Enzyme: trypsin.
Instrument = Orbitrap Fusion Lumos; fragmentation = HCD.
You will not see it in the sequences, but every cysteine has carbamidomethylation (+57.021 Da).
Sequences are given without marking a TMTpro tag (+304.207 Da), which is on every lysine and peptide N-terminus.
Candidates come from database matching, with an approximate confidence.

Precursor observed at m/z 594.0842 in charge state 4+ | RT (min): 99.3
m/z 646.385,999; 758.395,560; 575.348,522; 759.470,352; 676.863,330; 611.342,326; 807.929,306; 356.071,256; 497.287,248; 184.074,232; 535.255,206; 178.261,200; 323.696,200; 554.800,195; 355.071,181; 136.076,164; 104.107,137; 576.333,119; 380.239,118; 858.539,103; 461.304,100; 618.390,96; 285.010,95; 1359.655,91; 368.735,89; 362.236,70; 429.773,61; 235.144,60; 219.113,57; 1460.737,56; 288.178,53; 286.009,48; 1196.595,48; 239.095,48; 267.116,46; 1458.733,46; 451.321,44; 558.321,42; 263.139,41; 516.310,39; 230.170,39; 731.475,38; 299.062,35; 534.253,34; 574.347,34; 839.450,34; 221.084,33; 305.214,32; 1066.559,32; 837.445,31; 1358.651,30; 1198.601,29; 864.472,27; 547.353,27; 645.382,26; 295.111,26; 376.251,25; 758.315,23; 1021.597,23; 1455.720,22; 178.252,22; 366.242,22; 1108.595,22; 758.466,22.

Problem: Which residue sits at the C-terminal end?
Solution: Lysine, written K.

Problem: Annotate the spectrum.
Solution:
* 451.321 = y1 +K
* 368.735 = y3(2+) +RE
* 497.287 = y6(2+) +AAD
* 1108.595 = y7 +D
* 554.800 = y7(2+)
* 611.342 = y8(2+) +I
* 676.863 = y9(2+) +M
* 758.395 = y10(2+) +Y
* 807.929 = y11(2+) +V
* 864.472 = y12(2+) +I
* 362.236 = b1 +G
* 461.304 = b2 +V
* 575.348 = b3 +N
* 646.385 = b4 +A
* 759.470 = b5 +I
* 858.539 = b6 +V
* 1021.597 = b7 +Y
* 558.321 = b3-NH3
* 547.353 = a3
* 618.390 = a4
* 731.475 = a5
* 235.144 = int. VY-CO
* 263.139 = int. VY
* 267.116 = int. YM-CO
* 295.111 = int. YM
* 136.076 = Imm-Y
* 305.214 = whole tag

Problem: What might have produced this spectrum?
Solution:
* GVNAIVYMIDAADREK	near certain

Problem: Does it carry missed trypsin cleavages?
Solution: Cleavage did not occur after R14; the total is 1.

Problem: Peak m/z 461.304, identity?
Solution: mz=461.304; ion=b2; description=the first 2 residues (GV), charge 1+